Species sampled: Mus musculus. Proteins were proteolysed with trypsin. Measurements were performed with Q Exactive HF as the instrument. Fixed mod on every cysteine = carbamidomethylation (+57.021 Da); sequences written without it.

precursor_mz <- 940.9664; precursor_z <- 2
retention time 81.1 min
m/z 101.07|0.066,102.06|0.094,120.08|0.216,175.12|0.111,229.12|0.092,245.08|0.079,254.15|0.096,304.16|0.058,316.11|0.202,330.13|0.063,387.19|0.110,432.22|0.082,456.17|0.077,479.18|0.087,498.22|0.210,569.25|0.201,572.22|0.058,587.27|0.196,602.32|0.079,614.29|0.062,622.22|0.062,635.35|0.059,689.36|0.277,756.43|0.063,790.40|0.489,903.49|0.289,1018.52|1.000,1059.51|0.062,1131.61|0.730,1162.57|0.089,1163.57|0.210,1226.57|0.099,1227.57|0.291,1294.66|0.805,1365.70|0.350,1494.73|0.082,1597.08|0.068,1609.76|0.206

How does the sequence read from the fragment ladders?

The precursor sits at m/z 940.9664 with charge 2+, so the neutral mass is 1879.918 Da.

y fragments, read from the C-terminus, starting with one water and one proton (19.018):
y1 175.12: +156.10 = R
y2 304.16: +129.04 = E
y3 432.22: +128.06 = Q
y5 602.32: +170.10 = maybe A + V, or G + L/I; order not shown
y6 689.36: +87.04 = S
y7 790.40: +101.04 = T
y8 903.49: +113.09 = L/I
y9 1018.52: +115.03 = D
y10 1131.61: +113.09 = L/I
y11 1294.66: +163.05 = Y
y12 1365.70: +71.04 = A
y13 1494.73: +129.03 = E
y14 1609.76: +115.03 = D
Beyond the last y ion, up to the whole peptide (MH+): 271.17 = an unresolved gap

b-ion series, N-terminus onward, starting at 1.007 (a proton):
b? 387.19: +386.18 = an unresolved gap
b? 587.27: +200.08 = maybe A + E; order not shown

Result: (271.17 Da)DEAYLDLTS(170.10 Da)QER, incomplete where a mass is shown. Mass does not tell L from I, so L stands for either.

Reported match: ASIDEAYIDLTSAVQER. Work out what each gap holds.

Gap 271.17 -> ASI (271.153)
Gap 170.10 -> AV (170.106)
The whole peptide comes to 1879.916 Da, against 1879.918 measured.

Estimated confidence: confident
Identified fragments:
m/z 101.07: Q immonium
m/z 102.06: E immonium
m/z 175.12: y1
m/z 229.12: int ID
m/z 245.08: int DE
m/z 254.15: b3-H2O
m/z 304.16: y2
m/z 316.11: int DEA
m/z 387.19: b4
m/z 432.22: y3
m/z 479.18: int DEAY
m/z 498.22: b5-H2O
m/z 569.25: b6-H2O
m/z 587.27: b6
m/z 602.32: y5
m/z 689.36: y6
m/z 790.40: y7
m/z 903.49: y8
m/z 1018.52: y9
m/z 1131.61: y10
m/z 1294.66: y11
m/z 1365.70: y12
m/z 1494.73: y13
m/z 1609.76: y14